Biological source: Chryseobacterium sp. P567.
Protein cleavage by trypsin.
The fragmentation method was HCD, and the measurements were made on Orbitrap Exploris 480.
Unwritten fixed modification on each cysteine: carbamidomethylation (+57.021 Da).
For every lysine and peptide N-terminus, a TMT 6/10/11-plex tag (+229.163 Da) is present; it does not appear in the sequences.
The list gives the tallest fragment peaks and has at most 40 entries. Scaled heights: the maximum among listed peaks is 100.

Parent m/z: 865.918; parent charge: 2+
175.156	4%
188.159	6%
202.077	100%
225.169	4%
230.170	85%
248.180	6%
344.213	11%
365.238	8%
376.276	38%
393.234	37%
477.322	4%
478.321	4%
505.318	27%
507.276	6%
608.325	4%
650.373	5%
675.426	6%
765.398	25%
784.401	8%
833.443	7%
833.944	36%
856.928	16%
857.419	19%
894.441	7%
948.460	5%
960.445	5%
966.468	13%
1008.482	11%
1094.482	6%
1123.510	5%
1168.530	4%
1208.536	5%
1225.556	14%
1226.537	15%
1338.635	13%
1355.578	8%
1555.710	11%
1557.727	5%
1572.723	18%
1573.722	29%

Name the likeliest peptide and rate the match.
NYTYCYCTK
Reliability: 0.99

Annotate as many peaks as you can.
{"376.276": "y1", "477.322": "y2", "960.445": "y5", "1123.510": "y6", "344.213": "b1", "507.276": "b2", "608.325": "b3", "1094.482": "b6", "230.170": "tag ion"}

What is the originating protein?
Decarboxylase (AOB46_17755, A0A0N0IUN8, Chryseobacterium indologenes), residues 76 to 84; number of other genes with the same peptide: 1.

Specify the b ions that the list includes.
b1, b2, b3 and b6.

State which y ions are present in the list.
y1, y2, y5 and y6.

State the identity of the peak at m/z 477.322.
Ion: y2. m/z: 477.322. Corresponds to the last 2 residues (TK), charge 1+.